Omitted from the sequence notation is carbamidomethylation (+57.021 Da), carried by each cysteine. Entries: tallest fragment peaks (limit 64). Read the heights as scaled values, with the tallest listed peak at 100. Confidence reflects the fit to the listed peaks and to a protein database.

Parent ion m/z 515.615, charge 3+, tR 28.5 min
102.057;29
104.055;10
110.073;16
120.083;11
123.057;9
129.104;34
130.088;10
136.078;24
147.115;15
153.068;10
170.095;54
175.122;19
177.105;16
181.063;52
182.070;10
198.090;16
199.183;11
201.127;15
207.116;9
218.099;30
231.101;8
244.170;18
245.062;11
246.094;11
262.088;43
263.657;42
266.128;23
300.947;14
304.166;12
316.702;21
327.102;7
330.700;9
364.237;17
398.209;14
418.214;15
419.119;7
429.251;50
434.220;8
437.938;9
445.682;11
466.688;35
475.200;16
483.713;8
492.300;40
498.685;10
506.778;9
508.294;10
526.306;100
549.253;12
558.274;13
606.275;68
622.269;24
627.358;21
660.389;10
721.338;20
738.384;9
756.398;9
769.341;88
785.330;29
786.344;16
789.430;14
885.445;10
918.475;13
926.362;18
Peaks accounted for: {"y6": 526.306, "y5": 429.251, "y6++": 263.657, "b4": 492.300, "y1-H2O": 129.104, "immonium E": 102.057, "y7": 627.358, "b3": 364.237, "immonium H": 110.073, "y1": 147.115, "y2-NH3": 201.127, "b7": 789.430, "b8": 918.475, "a2": 199.183, "y1-NH3": 130.088, "y9": 885.445, "b6": 660.389, "b6++": 330.700, "y8": 756.398, "y8-H2O": 738.384, "y9-H2O++": 434.220}
Suggested sequence: IIHQPAEETPPGGAK - 75%; alternatively ILHQPAEETPPGGAK - 20%
Measured neutral mass: 1543.823 Da

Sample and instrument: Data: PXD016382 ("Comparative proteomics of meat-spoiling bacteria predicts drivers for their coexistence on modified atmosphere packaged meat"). Sample details: material: bacterial cells; medium: meat simulation medium; time: exponential growth phase. The sample was digested using trypsin. Instrument and fragmentation method: Q Exactive HF-X, HCD.